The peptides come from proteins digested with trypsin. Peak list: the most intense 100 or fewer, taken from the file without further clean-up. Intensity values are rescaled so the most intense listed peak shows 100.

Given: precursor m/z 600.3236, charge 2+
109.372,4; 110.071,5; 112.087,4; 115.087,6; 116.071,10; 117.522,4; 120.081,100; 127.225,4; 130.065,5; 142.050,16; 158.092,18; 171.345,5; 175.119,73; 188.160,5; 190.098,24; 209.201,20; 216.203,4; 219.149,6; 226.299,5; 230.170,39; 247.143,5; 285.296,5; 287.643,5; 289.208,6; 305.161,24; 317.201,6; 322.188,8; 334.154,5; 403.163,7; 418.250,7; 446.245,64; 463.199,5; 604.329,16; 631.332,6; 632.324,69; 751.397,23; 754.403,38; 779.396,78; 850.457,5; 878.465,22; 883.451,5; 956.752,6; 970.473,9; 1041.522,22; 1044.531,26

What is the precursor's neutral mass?
1198.633 Da, calculated as (m/z − 1.00728) × 2.

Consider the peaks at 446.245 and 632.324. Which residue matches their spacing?
It works out to 186.079, which fits tryptophan (W) (residue mass 186.079).

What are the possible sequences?
(tmt)-SEWFVFR
Match probability: 98%

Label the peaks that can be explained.
immonium R-NH3: 112.087
immonium F: 120.081
y1-NH3: 158.092
y1: 175.119
int. FV-CO: 219.149
intact tag: 230.170
int. FV: 247.143
a1: 289.208
y2-NH3: 305.161
b1: 317.201
y2: 322.188
int. WF: 334.154
a2: 418.250
b2: 446.245
int. EWF: 463.199
a3: 604.329
b3: 632.324
a4: 751.397
y5: 754.403
b4: 779.396
b5: 878.465
y6: 883.451

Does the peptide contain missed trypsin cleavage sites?
None.

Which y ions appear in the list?
y1, y2, y5 and y6.